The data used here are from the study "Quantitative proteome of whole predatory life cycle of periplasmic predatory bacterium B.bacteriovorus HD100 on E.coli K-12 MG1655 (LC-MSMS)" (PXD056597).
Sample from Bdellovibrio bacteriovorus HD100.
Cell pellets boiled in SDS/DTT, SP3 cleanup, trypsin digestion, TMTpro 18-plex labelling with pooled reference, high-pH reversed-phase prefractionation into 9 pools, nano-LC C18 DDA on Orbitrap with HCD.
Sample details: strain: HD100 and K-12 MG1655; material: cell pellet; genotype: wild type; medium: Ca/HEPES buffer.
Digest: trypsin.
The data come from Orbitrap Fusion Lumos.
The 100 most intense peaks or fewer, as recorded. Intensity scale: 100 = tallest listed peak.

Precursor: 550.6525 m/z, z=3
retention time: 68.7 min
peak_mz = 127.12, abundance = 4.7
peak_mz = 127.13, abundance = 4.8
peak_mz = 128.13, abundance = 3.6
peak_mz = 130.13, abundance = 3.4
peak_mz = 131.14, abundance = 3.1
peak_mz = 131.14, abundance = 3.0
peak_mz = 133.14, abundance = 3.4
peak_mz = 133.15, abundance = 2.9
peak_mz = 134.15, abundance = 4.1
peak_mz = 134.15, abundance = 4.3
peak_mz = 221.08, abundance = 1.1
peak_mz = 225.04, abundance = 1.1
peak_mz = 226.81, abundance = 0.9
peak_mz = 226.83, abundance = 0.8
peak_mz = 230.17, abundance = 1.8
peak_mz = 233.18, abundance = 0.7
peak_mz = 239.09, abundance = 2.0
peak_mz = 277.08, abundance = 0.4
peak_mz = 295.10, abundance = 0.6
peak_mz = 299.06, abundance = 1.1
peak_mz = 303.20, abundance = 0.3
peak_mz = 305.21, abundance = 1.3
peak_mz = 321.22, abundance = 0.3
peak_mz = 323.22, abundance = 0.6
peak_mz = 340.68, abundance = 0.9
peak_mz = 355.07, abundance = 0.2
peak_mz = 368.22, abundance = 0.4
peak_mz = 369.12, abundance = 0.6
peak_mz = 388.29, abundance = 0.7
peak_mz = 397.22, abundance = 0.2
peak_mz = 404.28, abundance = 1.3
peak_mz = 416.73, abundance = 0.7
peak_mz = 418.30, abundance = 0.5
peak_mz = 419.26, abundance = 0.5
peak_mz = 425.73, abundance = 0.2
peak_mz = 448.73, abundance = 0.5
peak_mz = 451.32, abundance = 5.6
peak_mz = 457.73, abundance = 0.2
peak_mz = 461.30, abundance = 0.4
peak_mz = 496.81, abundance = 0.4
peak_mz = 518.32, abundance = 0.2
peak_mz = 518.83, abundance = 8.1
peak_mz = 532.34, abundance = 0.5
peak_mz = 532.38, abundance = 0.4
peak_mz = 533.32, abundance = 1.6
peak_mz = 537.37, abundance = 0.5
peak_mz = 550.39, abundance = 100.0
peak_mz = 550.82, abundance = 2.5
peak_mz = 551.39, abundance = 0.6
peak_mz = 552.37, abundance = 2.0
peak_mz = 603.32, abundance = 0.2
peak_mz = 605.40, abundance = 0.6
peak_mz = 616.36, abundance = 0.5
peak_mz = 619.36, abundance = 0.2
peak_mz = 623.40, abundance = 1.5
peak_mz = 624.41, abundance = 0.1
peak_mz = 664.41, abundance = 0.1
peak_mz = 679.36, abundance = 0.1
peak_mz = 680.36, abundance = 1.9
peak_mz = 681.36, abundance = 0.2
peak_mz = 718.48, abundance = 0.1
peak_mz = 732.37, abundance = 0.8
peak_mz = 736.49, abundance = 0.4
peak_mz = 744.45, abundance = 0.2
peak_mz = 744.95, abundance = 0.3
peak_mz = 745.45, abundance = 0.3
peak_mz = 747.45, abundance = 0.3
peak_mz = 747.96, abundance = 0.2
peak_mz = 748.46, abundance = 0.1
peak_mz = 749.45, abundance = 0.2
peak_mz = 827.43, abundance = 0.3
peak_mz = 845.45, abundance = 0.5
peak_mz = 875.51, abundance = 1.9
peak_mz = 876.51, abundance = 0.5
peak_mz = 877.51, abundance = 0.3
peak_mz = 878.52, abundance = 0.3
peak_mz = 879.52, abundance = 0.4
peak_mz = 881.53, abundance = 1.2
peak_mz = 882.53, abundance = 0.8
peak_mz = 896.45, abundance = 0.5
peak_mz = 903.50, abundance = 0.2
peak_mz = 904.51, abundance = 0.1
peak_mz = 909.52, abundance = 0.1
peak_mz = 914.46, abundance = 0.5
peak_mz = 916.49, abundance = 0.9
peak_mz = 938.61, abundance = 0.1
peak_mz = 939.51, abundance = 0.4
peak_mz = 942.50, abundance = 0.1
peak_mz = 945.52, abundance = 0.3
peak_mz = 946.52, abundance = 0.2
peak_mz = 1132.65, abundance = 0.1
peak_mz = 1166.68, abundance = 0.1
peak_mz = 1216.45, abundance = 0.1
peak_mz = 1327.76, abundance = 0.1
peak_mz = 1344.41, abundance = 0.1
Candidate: [+304.2071]-VEM[+15.9949]FSLATK[+304.2071] (prob. 99%)
Formula: C62[13C]14H126N12[15N]4O21S | Calculated mass: 1648.9355 Da | Mass error: +0.1 ppm | Matched intensity: 28% | Bond coverage: 8 of 8 | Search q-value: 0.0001 | Protein match: ABC-type lipoprotein transporter, permease protein (lolC2, Q6MIJ1) | Protein positions: 216-224 | Species: Bdellovibrio bacteriovorus | Precursor neutral mass: 1648.936 Da
Ions assigned: 451.32 y1+, 127.13 tag reporter, 127.12 tag reporter, 134.15 tag reporter, 134.15 tag reporter, 128.13 tag reporter, 133.14 tag reporter, 130.13 tag reporter, 131.14 tag reporter, 131.14 tag reporter, 133.15 tag reporter, 552.37 y2+, 680.36 b3+, 533.32 b2+, 623.40 y3+, 404.28 b1+, 305.21 intact tag, 605.40 y3-H2O+, 914.46 b5+, 896.45 b5-H2O+, 616.36 b3-CH4SO+, 736.49 y4+, 827.43 b4+, 303.20 y3-H2O++, 681.36 b3+ isotope, 718.48 y4-H2O+, 624.41 y3+ isotope